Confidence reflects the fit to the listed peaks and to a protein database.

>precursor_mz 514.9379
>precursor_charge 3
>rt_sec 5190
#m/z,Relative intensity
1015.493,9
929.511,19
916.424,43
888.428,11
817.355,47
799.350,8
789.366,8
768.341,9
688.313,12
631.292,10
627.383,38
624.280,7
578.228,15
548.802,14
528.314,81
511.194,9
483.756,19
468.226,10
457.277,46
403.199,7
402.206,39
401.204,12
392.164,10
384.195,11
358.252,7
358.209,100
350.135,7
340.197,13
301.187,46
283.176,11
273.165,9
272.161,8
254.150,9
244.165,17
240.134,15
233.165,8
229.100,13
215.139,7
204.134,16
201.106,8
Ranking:
#1 QIRTKVM[Oxidation]DVHDGK, probability 0.80
Ion assignments: 204.134 y2; 627.383 b5; 799.350 y7-18; 817.355 y7; 916.424 y8

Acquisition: organism=Chlorobaculum tepidum TLS. Label-free proteomics of the green sulfur bacterium Chlorobaculum tepidum at different metabolic states: sulfur production (10 h), start (20 h) and end (40 h) of sulfur consumption after incubation. Whole cell lysates and purified extracellular sulfur globules were analysed. Sample details: material: whole cell lysate; time: 40 hours post incubation. Proteins were digested with trypsin. The data were collected using HCD fragmentation.